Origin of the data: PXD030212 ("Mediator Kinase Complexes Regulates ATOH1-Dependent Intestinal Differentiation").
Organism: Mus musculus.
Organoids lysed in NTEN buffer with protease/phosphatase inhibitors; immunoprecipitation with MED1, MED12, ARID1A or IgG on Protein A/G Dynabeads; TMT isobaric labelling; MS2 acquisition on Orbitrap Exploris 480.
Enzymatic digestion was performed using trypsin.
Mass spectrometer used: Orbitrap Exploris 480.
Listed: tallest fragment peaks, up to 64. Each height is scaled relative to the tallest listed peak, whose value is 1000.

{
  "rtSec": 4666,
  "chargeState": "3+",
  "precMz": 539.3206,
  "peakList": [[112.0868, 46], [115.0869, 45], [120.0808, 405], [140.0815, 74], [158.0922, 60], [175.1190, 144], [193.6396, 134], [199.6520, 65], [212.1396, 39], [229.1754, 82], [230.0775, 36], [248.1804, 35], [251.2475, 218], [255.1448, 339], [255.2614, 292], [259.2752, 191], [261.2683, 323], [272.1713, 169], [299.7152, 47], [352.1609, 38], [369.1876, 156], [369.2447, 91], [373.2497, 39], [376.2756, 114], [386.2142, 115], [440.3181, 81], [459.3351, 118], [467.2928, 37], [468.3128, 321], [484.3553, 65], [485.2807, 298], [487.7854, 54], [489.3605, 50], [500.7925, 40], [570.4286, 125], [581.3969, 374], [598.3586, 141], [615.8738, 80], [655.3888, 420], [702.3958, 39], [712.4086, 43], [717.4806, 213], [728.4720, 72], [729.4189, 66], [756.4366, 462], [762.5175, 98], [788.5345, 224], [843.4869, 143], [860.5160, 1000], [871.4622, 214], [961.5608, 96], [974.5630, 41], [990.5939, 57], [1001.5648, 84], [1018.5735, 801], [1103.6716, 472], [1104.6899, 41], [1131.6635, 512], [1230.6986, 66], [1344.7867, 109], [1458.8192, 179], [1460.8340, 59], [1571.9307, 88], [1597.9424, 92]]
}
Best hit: (tmt)-RVLFDTGLVNPR
Reliability: 99%
Elemental formula: C70[13C]4H123N20[15N]O19 | Calculated monoisotopic mass: 1614.9409 Da | Precursor mass error: -0.6 ppm | Explained intensity: 70% | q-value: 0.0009 | Taxon: Mus musculus | Stretches of unproven order: V2-L3
Assigned peaks:
m/z 112.0868: Imm-R-NH3
m/z 120.0808: Imm-F
m/z 158.0922: y1-NH3
m/z 175.1190: y1
m/z 193.6396: b1++
m/z 255.1448: y2-NH3
m/z 272.1713: y2
m/z 299.7152: b3++
m/z 369.1876: y3-NH3
m/z 373.2497: b4++
m/z 386.2142: y3
m/z 468.3128: b2-NH3
m/z 485.2807: y4
m/z 500.7925: b7-H2O++
m/z 570.4286: a3
m/z 581.3969: b3-NH3
m/z 598.3586: y5
m/z 615.8738: b9++
m/z 655.3888: y6
m/z 712.4086: b11-H2O++
m/z 728.4720: b4-NH3
m/z 756.4366: y7
m/z 843.4869: b5-NH3
m/z 860.5160: b5
m/z 871.4622: y8
m/z 961.5608: b6
m/z 990.5939: a7
m/z 1001.5648: b7-NH3
m/z 1018.5735: b7
m/z 1103.6716: a8
m/z 1131.6635: b8
m/z 1230.6986: y11
m/z 1344.7867: b10